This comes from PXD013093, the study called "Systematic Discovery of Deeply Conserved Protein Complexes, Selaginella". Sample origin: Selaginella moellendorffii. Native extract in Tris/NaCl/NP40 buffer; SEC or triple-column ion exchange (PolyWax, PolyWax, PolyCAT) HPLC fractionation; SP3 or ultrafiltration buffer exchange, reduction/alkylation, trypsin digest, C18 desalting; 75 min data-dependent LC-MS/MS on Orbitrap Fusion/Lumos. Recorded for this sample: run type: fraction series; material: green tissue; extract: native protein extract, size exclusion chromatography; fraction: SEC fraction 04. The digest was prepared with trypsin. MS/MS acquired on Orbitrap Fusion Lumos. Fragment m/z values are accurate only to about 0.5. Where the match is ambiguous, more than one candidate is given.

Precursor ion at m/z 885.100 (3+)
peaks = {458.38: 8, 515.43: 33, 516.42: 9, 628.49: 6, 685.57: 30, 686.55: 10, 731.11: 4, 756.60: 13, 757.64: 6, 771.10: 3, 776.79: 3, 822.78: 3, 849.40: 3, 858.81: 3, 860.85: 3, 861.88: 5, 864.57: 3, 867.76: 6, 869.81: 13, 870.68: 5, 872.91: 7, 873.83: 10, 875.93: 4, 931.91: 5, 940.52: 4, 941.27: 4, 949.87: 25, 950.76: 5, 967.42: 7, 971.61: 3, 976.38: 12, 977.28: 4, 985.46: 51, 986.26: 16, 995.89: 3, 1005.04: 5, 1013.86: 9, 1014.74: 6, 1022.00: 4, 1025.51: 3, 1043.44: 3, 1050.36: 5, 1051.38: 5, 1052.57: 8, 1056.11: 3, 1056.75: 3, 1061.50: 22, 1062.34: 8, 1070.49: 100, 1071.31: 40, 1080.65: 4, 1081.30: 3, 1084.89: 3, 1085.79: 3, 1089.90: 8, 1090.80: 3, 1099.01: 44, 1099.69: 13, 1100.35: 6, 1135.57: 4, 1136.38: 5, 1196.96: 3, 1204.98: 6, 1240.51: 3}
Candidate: DSSVRPTEGFAFSTSSQIAGLGPDAR (0.90)
Modifications: none
Theoretical neutral mass: 2652.2780 Da
Cleavages seen: 7 of 25
Ion assignments: y4 458.38, y5 515.43, y6 628.49, y7 685.57, y8 756.60, y9 869.81, y11 1084.89, b18++ 949.87, b19++ 985.46, b20++ 1013.86, b21++ 1070.49, b22++ 1099.01, b19-H2O++ 976.38, b22-H2O++ 1089.90, b21-H2O++ or b21-NH3++ 1061.50, y5 iso1 516.42, y7 iso1 686.55, y8 iso1 757.64, y9 iso1 870.68